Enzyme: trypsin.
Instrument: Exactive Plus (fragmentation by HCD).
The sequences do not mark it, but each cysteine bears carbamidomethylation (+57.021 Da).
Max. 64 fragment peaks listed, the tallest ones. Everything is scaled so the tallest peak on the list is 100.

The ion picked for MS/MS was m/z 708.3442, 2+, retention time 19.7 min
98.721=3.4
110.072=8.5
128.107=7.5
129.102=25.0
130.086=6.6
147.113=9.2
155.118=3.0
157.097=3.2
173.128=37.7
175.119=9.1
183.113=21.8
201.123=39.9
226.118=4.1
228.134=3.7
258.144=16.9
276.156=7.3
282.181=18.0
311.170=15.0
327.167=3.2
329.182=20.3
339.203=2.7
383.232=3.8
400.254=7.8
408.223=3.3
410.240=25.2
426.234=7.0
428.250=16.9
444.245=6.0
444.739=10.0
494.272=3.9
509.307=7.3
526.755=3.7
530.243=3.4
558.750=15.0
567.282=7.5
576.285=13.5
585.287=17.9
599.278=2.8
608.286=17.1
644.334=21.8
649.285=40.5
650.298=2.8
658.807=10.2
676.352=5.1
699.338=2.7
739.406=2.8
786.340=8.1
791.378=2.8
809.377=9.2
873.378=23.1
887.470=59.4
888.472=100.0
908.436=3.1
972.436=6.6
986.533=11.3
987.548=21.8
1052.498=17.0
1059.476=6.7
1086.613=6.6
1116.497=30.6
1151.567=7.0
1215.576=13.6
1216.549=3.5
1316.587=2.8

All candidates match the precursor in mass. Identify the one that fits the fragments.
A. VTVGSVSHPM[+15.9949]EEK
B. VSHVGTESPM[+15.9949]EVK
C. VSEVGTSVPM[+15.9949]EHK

Candidate A: VTVGSVSHPM[+15.9949]EEK. Matched b and y ions: 15 for A, 2 for B and 2 for C.

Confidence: secure
Labelled peaks: 110.072 -> imm(H); 129.102 -> y1-H2O; 130.086 -> y1-NH3; 147.113 -> y1; 157.097 -> internal VG; 173.128 -> a2; 183.113 -> b2-H2O; 201.123 -> b2; 258.144 -> y2-H2O; 276.156 -> y2; 282.181 -> b3-H2O; 339.203 -> b4-H2O; 426.234 -> b5-H2O; 444.245 -> b5; 526.755 -> y10-CH4SO++; 530.243 -> y9++; 558.750 -> y10++; 576.285 -> y11-CH4SO++; 585.287 -> y5-CH4SO; 599.278 -> y11-H2O++; 608.286 -> y11++; 649.285 -> y5; 650.298 -> y12-NH3++; 658.807 -> y12++; 699.338 -> precursor-H2O++; 786.340 -> y6; 809.377 -> y7-CH4SO; 873.378 -> y7; 972.436 -> y8; 1052.498 -> y10-CH4SO; 1059.476 -> y9; 1116.497 -> y10; 1151.567 -> y11-CH4SO; 1215.576 -> y11